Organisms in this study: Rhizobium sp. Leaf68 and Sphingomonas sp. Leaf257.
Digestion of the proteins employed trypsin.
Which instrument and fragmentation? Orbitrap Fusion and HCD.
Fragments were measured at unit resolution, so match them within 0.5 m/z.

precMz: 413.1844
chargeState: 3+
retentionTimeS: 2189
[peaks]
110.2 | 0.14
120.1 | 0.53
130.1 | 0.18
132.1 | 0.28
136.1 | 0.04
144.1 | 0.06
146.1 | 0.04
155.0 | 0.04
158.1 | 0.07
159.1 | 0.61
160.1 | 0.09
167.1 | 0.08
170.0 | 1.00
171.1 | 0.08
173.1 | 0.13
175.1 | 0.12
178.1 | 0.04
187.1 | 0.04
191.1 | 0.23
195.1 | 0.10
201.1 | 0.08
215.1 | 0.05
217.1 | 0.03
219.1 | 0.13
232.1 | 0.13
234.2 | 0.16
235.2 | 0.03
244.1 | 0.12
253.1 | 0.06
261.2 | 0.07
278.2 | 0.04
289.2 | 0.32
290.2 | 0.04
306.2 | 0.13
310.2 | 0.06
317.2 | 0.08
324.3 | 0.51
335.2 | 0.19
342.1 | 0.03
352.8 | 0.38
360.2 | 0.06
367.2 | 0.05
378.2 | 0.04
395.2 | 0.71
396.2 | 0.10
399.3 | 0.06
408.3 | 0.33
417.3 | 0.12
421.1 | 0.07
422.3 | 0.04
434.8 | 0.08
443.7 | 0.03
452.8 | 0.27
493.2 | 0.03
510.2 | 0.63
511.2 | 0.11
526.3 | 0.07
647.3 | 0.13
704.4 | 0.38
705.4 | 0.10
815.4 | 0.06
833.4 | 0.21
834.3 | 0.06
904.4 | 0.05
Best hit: WFAEGHDYGR, confident
Modifications: none
Elemental formula: C57H72N16O16
Theoretical neutral mass: 1236.5312 Da
Precursor mass error: +0.1 ppm
Explained intensity: 58%
Backbone bonds with an ion: 9 of 9
Protein: 30S ribosomal protein S3 (rpsC, A0ABU5LVW4)
Location: 22-31
Measured neutral mass: 1236.531 Da
Peak annotations:
* 175.1 = y1
* 232.1 = y2
* 395.2 = y3
* 510.2 = y4
* 647.3 = y5
* 324.3 = y5 2+
* 704.4 = y6
* 352.8 = y6 2+
* 833.4 = y7
* 417.3 = y7 2+
* 904.4 = y8
* 452.8 = y8 2+
* 526.3 = y9 2+
* 158.1 = y1-NH3
* 215.1 = y2-NH3
* 378.2 = y3-NH3
* 493.2 = y4-NH3
* 408.3 = y7-H2O 2+
* 443.7 = y8-H2O 2+
* 306.2 = a2
* 120.1 = immonium F
* 136.1 = immonium Y
* 159.1 = immonium W
* 396.2 = y3 iso1
* 511.2 = y4 iso1
* 705.4 = y6 iso1
* 834.3 = y7 iso1